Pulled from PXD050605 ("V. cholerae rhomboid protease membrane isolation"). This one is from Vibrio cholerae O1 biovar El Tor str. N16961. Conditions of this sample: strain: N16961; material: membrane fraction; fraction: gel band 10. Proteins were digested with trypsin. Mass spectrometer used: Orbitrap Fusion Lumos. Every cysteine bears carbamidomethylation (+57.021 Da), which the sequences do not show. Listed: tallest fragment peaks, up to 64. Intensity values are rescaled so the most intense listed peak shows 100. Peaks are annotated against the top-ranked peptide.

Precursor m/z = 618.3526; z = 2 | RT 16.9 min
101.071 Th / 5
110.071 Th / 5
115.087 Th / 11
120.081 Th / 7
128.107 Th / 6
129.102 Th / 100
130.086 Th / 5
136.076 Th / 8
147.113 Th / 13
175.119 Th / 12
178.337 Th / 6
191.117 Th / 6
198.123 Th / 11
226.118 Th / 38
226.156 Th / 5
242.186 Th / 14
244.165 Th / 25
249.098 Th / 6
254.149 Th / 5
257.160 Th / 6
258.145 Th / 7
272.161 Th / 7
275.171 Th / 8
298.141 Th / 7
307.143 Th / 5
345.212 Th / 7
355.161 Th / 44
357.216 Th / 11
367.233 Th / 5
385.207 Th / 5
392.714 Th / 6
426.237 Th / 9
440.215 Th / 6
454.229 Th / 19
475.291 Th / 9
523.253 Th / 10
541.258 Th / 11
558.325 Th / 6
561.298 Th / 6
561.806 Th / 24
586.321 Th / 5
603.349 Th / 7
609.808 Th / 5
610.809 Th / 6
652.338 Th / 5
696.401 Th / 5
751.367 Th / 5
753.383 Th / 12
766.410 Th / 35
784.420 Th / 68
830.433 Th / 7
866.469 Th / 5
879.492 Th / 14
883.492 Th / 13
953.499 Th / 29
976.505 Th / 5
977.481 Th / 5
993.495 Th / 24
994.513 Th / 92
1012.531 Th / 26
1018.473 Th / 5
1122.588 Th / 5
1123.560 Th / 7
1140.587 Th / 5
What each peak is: 129.102 is y1-H2O; 994.513 is y8; 766.410 is y6; 561.806 is y9^2; 242.186 is b2; 879.492 is y7; 147.113 is y1; 357.216 is b3; 475.291 is y4; 275.171 is y2; 136.076 is imm Y; 830.433 is b7-H2O; 603.349 is y5; 258.145 is y2-NH3; 257.160 is y2-H2O; 977.481 is y8-NH3; 976.505 is y8-H2O; 130.086 is y1-NH3; 101.071 is imm Q; 586.321 is y5-NH3
Putative IDs:
1) LKDIYQSLQK: 0.99
Chemical formula: C56H94N14O17 | Backbone bonds with an ion: 8 of 9 | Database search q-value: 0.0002